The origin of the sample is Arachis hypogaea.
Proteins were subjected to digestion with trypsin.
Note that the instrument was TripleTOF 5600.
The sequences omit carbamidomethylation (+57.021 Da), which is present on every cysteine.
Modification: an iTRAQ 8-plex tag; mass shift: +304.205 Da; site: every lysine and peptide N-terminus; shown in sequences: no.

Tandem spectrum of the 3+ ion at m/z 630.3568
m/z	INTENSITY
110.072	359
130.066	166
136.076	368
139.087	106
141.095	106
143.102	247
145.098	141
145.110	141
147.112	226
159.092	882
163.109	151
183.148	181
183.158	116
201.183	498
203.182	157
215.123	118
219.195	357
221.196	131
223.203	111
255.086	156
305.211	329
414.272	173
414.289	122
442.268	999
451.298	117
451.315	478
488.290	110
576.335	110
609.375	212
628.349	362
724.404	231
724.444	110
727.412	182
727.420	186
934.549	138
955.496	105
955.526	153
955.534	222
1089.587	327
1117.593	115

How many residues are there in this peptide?
11 residues in total.

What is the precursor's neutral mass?
Computed: 1888.049 Da. Method: (m/z − 1.00728) × 3.

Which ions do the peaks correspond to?
imm. H	110.072
imm. W	159.092
cleaved tag	305.211
a1	414.272
b1	442.268
y1	451.315
b2	628.349
y4	724.404
b3	727.420
y6	934.549
b5	955.526

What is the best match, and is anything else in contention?
HWVLDPIDGTK
Probability correct: 99%